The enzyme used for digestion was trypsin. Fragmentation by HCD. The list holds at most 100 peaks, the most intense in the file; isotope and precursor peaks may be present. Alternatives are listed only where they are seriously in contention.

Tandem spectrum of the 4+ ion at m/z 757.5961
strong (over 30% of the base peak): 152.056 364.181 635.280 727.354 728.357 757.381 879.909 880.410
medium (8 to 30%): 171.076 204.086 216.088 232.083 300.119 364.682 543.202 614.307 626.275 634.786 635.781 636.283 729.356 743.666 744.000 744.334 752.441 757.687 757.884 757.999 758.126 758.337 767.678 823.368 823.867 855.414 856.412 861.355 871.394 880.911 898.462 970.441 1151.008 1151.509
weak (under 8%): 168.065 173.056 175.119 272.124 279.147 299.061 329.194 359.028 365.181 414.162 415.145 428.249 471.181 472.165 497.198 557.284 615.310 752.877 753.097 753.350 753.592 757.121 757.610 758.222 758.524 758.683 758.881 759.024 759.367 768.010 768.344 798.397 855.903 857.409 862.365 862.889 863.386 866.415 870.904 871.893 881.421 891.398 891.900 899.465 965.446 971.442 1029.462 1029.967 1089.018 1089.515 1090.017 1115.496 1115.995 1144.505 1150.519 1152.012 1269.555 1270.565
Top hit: none found
Precursor neutral mass: 3026.355 Da